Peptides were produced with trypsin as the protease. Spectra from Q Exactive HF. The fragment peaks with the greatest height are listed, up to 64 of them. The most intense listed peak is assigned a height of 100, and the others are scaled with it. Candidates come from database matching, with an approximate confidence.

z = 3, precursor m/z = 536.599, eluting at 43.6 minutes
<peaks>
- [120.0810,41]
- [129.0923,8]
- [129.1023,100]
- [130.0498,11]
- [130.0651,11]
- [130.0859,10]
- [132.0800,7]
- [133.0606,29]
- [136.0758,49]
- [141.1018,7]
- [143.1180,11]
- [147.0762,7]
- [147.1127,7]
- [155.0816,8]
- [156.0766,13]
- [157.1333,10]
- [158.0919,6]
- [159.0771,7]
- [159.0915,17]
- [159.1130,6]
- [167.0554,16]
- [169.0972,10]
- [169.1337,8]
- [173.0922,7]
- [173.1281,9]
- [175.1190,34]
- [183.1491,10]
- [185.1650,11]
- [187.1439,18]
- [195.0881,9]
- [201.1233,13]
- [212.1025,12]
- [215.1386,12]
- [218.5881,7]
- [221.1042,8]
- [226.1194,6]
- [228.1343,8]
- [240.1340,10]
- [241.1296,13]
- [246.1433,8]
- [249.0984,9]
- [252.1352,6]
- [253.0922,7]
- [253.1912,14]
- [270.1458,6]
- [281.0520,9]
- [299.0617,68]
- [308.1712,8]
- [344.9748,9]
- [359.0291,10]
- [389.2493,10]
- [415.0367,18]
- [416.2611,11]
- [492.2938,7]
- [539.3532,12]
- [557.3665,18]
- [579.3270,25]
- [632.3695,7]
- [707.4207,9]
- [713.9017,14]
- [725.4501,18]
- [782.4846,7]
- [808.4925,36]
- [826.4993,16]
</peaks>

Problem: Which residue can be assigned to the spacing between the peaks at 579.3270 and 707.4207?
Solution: The difference is 128.0937, which corresponds to lysine (K), residue mass 128.0950.

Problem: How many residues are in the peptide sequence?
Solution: It contains 13 residues.

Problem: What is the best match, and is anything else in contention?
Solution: LGHDADYEKYIQR (99%)

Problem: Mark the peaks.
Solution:
136.0758 imm(Y)
143.1180 a2
158.0919 y1-NH3
175.1190 y1
212.1025 b4^2+
308.1712 b3
416.2611 y3
579.3270 y4
707.4207 y5